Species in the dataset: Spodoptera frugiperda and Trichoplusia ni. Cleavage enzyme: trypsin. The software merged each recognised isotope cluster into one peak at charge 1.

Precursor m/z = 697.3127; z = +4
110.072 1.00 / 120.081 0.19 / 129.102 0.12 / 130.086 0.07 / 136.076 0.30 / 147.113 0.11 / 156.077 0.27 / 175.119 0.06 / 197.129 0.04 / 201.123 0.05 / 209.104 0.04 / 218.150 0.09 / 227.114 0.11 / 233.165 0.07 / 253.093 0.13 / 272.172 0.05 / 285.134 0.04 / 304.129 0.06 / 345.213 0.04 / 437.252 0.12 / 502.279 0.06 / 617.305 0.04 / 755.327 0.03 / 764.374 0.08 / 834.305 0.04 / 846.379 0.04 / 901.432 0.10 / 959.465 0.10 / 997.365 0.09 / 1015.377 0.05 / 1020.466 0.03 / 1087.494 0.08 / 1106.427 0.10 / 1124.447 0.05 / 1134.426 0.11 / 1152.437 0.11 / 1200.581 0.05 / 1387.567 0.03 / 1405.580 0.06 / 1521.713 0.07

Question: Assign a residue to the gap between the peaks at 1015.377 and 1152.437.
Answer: The residue mass of histidine (H) is 137.059, which matches the gap of 137.060.

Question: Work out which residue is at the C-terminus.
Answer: K (lysine).

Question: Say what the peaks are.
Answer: 110.072 immonium H, 136.076 immonium Y, 120.081 immonium F, 253.093 internal DH, 129.102 y1-H2O, 147.113 y1, 1134.426 b9-H2O, 1152.437 b9, 901.432 y7, 997.365 b8-H2O, 218.150 y2, 1087.494 y9, 764.374 y6, 130.086 y1-NH3, 1521.713 y13, 502.279 y4, 1405.580 b12-H2O, 201.123 y2-NH3, 1200.581 y10, 1124.447 a9, 1015.377 b8, 834.305 b7-H2O, 285.134 internal HF, 209.104 internal HA, 617.305 y5

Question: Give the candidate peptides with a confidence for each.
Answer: {"EGYDHSYYHIASYIGEHFDFHAK": "99%"}

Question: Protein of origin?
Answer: S-formylglutathione hydrolase (SFRICE_026183, A0A2H1WY20, Spodoptera frugiperda), residues 295 to 317 (other genes whose proteins hold it: 1).

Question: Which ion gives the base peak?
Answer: The signal at m/z 110.072 corresponds to immonium H, namely the immonium ion of histidine.

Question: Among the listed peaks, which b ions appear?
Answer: b8 and b9.

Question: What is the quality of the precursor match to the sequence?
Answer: Error in ppm: +0.7 (calculated m/z 697.3122).